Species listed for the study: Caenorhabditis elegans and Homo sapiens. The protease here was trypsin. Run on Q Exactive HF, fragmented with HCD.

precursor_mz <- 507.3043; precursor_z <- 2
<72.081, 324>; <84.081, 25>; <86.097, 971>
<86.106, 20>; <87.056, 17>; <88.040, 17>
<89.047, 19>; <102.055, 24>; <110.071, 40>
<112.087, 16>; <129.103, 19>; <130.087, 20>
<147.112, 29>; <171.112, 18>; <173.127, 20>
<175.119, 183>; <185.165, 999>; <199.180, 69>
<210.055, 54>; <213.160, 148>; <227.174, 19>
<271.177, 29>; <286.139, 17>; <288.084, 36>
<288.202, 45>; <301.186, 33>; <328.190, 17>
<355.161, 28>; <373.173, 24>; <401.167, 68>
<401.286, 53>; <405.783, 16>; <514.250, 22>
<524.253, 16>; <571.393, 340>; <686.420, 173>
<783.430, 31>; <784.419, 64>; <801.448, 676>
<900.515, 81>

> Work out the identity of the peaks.
y1+ +R 175.12 | y2+ +I 288.20 | y3+ +I 401.29 | y5+ +GL 571.39 | y6+ +D 686.42 | y7+ +N(deam) 801.45 | y8+ +V 900.52 | b2+ +LV 213.16 | b3+ +N(deam) 328.19 | y2-NH3+ 271.18 | y7-H2O+ 783.43 | y7-NH3+ 784.42 | a2+ 185.17 | internal GL 171.11 | internal LI-CO 199.18 | internal LI 227.17 | internal DGL 286.14 | internal N(deam)DG 288.08 | internal N(deam)DGL 401.17 | imm. V 72.08 | imm. L/I 86.10 | imm. D 88.04 | imm. R-NH3 112.09

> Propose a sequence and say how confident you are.
LVN(deam)DGLIIR
Assignment confidence: 99%

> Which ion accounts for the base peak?
The m/z 185.165 peak is a2+, meaning the first 2 residues (LV), charge 1+, minus CO.